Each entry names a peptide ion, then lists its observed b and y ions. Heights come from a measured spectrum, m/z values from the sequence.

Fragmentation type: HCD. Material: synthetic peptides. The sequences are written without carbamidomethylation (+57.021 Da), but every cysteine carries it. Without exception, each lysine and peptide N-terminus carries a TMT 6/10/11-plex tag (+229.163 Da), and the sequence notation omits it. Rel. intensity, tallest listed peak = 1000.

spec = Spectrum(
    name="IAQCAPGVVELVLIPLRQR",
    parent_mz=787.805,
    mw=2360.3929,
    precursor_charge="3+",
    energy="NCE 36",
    peakList={175.119: (234, "y1"), 303.178: (64, "y2"), 335.211: (170, "y5^2"), 343.254: (362, "b1"), 391.753: (85, "y6^2"), 414.291: (192, "b2"), 448.295: (85, "y7^2"), 497.830: (85, "y8^2"), 542.350: (192, "b3"), 554.372: (277, "y9^2"), 618.893: (64, "y10^2"), 668.427: (85, "y11^2"), 669.415: (553, "y5"), 702.381: (255, "b4"), 773.418: (1000, "b5"), 782.500: (277, "y6"), 794.998: (255, "y14^2"), 830.517: (128, "y15^2"), 895.584: (277, "y7"), 910.532: (170, "y16^2"), 927.492: (319, "b7"), 974.562: (149, "y17^2"), 994.652: (149, "y8"), 1010.080: (638, "y18^2"), 1026.560: (383, "b8"), 1030.119: (64, "b17^2"), 1094.148: (106, "b18^2"), 1107.736: (85, "y9"), 1125.629: (106, "b9"), 1236.779: (85, "y10"), 1254.671: (234, "b10"), 1335.847: (43, "y11"), 1367.755: (64, "b11"), 1466.824: (21, "b12"), 1588.990: (43, "y14")}
)

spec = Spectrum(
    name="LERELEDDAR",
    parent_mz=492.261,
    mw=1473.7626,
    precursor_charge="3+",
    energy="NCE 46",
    peakList={175.119: (420, "y1"), 246.156: (1000, "y2"), 314.703: (70, "b3^2"), 343.254: (170, "b1"), 361.183: (120, "y3"), 379.224: (50, "b4^2"), 435.766: (30, "b5^2"), 472.297: (160, "b2"), 476.210: (50, "y4"), 500.287: (60, "b6^2"), 557.801: (70, "b7^2"), 605.253: (60, "y5"), 615.314: (40, "b8^2"), 718.337: (40, "y6"), 847.379: (30, "y7")}
)

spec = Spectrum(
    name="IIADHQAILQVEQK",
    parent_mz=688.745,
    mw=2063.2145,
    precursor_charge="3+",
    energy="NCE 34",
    peakList={343.254: (20, "b1"), 376.276: (130, "y1"), 390.234: (110, "b5^2"), 454.264: (610, "b6^2"), 456.338: (10, "b2"), 489.782: (1000, "b7^2"), 504.334: (130, "y2"), 527.375: (10, "b3"), 546.324: (330, "b8^2"), 602.866: (90, "b9^2"), 633.377: (220, "y3"), 642.402: (120, "b4"), 666.896: (90, "b10^2"), 716.430: (20, "b11^2"), 732.445: (160, "y4"), 779.461: (80, "b5"), 860.504: (110, "y5"), 907.520: (20, "b6"), 973.588: (110, "y6"), 978.557: (20, "b7"), 1086.672: (30, "y7"), 1157.709: (20, "y8")}
)

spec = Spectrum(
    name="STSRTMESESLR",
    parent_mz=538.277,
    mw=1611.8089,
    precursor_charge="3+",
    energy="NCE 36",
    peakList={175.119: (1000, "y1"), 288.203: (120, "y2"), 317.202: (110, "b1"), 331.195: (350, "b4^2"), 375.235: (380, "y3"), 381.719: (60, "b5^2"), 418.250: (120, "b2"), 447.239: (40, "b6^2"), 504.278: (130, "y4"), 505.282: (170, "b3"), 511.761: (270, "b7^2"), 554.774: (50, "y9^2"), 555.277: (190, "b8^2"), 591.310: (610, "y5"), 598.290: (70, "y10^2"), 619.798: (610, "b9^2"), 648.814: (130, "y11^2"), 663.314: (890, "b10^2"), 719.856: (400, "b11^2"), 720.352: (650, "y6"), 851.393: (180, "y7"), 952.440: (190, "y8")}
)

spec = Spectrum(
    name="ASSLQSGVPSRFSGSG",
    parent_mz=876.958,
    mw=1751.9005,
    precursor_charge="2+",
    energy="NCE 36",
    peakList={163.071: (50, "y2"), 220.093: (30, "y3"), 301.207: (690, "b1"), 388.239: (490, "b2"), 454.193: (70, "y5"), 475.271: (650, "b3"), 588.355: (510, "b4"), 610.294: (90, "y6"), 650.365: (260, "b11^2"), 697.326: (30, "y7"), 716.414: (500, "b5"), 723.899: (60, "b12^2"), 767.415: (90, "b13^2"), 794.379: (830, "y8"), 795.925: (90, "b14^2"), 803.446: (290, "b6"), 839.442: (100, "b15^2"), 860.468: (1000, "b7"), 893.448: (90, "y9"), 950.469: (280, "y10"), 959.536: (950, "b8"), 1037.501: (460, "y11"), 1165.560: (310, "y12"), 1278.644: (140, "y13"), 1365.676: (190, "y14"), 1452.708: (360, "y15")}
)

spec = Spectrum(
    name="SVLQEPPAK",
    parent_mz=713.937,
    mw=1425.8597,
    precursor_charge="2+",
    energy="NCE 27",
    peakList={317.202: (90, "b1"), 376.276: (80, "y1"), 416.271: (180, "b2"), 529.355: (190, "b3"), 544.366: (70, "y3"), 641.418: (1000, "y4"), 657.413: (220, "b4"), 770.461: (140, "y5"), 786.456: (860, "b5"), 883.509: (40, "b6"), 898.520: (100, "y6"), 1011.604: (100, "y7"), 1051.599: (40, "b8"), 1110.672: (30, "y8")}
)

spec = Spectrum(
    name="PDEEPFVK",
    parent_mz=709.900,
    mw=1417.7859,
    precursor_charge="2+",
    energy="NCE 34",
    peakList={327.223: (20, "b1"), 376.276: (680, "y1"), 442.250: (950, "b2"), 475.344: (310, "y2"), 571.292: (530, "b3"), 622.413: (120, "y3"), 700.335: (700, "b4"), 719.465: (1000, "y4"), 797.388: (150, "b5"), 848.508: (90, "y5"), 944.456: (240, "b6"), 977.551: (150, "y6"), 1043.525: (140, "b7"), 1092.578: (40, "y7")}
)

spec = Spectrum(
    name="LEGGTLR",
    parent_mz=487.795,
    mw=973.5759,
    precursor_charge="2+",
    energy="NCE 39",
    peakList={175.119: (1000, "y1"), 288.203: (70, "y2"), 343.254: (230, "b1"), 389.251: (20, "y3"), 446.272: (40, "y4"), 472.297: (250, "b2"), 503.294: (450, "y5"), 529.318: (100, "b3"), 586.340: (370, "b4"), 632.336: (280, "y6"), 687.387: (700, "b5")}
)

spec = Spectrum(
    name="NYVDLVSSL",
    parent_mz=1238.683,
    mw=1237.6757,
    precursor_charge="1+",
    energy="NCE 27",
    peakList={344.213: (100, "b1"), 507.276: (190, "b2"), 606.345: (330, "b3"), 721.372: (760, "b4"), 834.456: (650, "b5"), 933.524: (1000, "b6"), 1020.556: (290, "b7"), 1107.588: (130, "b8")}
)

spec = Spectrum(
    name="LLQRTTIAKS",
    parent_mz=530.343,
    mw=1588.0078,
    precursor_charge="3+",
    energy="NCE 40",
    peakList={106.050: (48, "y1"), 343.254: (650, "b1"), 370.753: (410, "b4^2"), 421.276: (60, "b5^2"), 456.338: (639, "b2"), 463.308: (506, "y2"), 471.800: (108, "b6^2"), 528.342: (72, "b7^2"), 534.345: (1000, "y3"), 563.861: (84, "b8^2"), 567.346: (60, "y8^2"), 584.397: (241, "b3"), 623.888: (205, "y9^2"), 647.429: (277, "y4"), 748.477: (193, "y5"), 849.524: (157, "y6"), 942.593: (24, "b6"), 1055.677: (24, "b7"), 1126.715: (48, "b8")}
)

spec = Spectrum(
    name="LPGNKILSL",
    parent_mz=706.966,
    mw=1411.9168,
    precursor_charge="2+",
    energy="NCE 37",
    peakList={219.134: (20, "y2"), 343.254: (1000, "b1"), 440.307: (20, "b2"), 484.818: (150, "b5^2"), 497.328: (10, "b3"), 535.842: (100, "y8^2"), 541.360: (240, "b6^2"), 597.902: (200, "b7^2"), 611.371: (20, "b4"), 641.418: (110, "b8^2"), 802.560: (20, "y5"), 916.603: (20, "y6"), 973.624: (30, "y7"), 1070.677: (480, "y8")}
)

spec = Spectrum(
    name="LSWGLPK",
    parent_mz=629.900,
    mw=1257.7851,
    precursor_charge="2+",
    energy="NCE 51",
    peakList={343.254: (710, "b1"), 376.276: (420, "y1"), 430.286: (620, "b2"), 473.328: (1000, "y2"), 586.413: (20, "y3"), 616.366: (170, "b3"), 643.434: (30, "y4"), 673.387: (270, "b4"), 786.471: (20, "b5"), 829.513: (10, "y5")}
)

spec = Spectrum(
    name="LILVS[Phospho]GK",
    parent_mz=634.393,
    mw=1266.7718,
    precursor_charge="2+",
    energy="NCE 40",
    peakList={343.254: (1000, "b1"), 376.276: (180, "y1"), 433.297: (310, "y2"), 456.338: (770, "b2"), 569.422: (480, "b3"), 600.296: (20, "y3"), 668.491: (140, "b4")}
)